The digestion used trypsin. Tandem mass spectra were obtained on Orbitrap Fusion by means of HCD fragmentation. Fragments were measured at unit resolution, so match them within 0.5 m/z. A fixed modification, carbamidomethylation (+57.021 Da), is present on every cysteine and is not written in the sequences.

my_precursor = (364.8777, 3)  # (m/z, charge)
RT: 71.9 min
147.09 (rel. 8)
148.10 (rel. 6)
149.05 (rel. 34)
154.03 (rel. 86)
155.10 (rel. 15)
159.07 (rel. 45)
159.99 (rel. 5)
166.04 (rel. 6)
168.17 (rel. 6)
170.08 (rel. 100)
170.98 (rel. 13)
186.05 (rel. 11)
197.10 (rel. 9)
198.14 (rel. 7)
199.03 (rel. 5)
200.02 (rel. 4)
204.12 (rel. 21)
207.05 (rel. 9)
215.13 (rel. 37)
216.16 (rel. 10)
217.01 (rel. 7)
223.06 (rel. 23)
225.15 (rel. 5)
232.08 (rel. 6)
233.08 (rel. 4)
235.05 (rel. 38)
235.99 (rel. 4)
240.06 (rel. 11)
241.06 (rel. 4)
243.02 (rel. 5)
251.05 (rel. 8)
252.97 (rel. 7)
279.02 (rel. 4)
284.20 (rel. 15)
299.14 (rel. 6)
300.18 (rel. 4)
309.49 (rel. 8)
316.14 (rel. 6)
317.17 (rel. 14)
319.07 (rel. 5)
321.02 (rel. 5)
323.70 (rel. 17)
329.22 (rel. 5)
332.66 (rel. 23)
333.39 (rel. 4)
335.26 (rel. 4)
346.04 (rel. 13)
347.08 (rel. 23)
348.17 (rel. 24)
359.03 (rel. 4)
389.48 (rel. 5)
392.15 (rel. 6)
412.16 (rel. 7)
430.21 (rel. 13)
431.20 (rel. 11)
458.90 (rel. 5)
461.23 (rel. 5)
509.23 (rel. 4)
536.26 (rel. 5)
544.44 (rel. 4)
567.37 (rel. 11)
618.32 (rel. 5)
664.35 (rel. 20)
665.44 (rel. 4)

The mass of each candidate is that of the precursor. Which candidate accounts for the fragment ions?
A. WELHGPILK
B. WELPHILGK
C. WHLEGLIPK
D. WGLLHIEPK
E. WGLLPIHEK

Option B.

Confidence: 99%
Interpreted peaks: 159.07 = imm. W | 332.66 = y_6^2+ or b_5^2+ | 204.12 = y_2 | 664.35 = y_6 | 284.20 = y_5^2+ | 317.17 = y_3 | 430.21 = y_4 | 186.05 = y_2-18 | 567.37 = y_5 | 147.09 = y_1 | 316.14 = b_2 | 665.44 = y_6 isotope